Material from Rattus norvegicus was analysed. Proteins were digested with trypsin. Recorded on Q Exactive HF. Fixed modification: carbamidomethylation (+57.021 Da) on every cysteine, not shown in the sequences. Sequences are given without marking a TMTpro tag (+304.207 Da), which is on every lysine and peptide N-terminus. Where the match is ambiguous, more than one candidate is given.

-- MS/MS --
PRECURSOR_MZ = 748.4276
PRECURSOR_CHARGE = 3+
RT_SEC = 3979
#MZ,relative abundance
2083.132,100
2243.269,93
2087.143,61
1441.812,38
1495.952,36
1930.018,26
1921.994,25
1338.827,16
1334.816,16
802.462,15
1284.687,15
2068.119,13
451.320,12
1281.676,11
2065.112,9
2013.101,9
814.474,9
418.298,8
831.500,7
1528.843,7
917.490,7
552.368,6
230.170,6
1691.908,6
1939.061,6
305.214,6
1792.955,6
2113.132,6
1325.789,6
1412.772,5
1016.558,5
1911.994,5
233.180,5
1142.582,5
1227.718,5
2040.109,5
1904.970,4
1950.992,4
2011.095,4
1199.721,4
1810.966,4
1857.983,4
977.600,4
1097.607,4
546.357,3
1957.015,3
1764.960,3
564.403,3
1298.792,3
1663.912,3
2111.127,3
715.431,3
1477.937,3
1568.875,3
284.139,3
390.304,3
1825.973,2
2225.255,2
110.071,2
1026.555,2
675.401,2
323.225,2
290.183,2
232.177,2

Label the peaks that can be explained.
y1 +K = 451.320, y2 +T = 552.368, y3 +Y = 715.431, y4 +S = 802.462, y5 +D = 917.490, y6 +V = 1016.558, y9 +PWL = 1412.772, y10 +R = 1568.875, y12 +QE = 1825.973, b1 +L = 418.298, b2 +Q = 546.357, b3 +E = 675.401, b4 +R = 831.500, b7 +PWL = 1227.718, b9 +VD = 1441.812, b10 +S = 1528.843, b11 +Y = 1691.908, b12 +T = 1792.955, b4-NH3 = 814.474, b6-NH3 = 1097.607, a1 = 390.304, a7 = 1199.721, a11 = 1663.912, a12 = 1764.960, precursor = 2243.269, tag ion = 305.214

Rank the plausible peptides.
LQERPWLVDSYTK
Confidence in the match: 99%

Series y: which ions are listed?
y1, y2, y3, y4, y5, y6, y9, y10 and y12.